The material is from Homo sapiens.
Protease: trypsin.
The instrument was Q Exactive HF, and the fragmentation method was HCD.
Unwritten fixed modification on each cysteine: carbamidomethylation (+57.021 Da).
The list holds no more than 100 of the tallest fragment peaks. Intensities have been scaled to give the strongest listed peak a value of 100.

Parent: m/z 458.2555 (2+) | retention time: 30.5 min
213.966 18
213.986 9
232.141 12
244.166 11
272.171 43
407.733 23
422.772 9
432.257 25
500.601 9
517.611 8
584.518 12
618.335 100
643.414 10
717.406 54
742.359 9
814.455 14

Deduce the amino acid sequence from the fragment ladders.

Charge 2+ and m/z 458.2555 put the neutral mass of the precursor at 914.496 Da.

Stepping through the y ions from the C-terminus, beginning from water plus a proton (19.018):
y2 232.141: +213.123 = a gap consistent with G + R, or N + V
y 432.257: +200.116 = a gap consistent with L/I + S, or T + V
y 618.335: +186.078 = W
y 717.406: +99.071 = V
y 814.455: +97.049 = P
The last y ion falls 101.05 short of MH+, which corresponds to T

Result: TPVW[200.116][213.123], incomplete where a mass is shown.

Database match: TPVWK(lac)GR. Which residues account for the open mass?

K(lac) accounts for the 200.116 gap (calc. 200.116).
GR accounts for the 213.123 gap (calc. 213.123).
Whole peptide: calculated 914.497 Da, measured 914.496.

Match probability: 0.90
Labelled peaks:
m/z 232.141: y2
m/z 432.257: y3
m/z 618.335: y4
m/z 717.406: y5
m/z 814.455: y6
m/z 407.733: y6++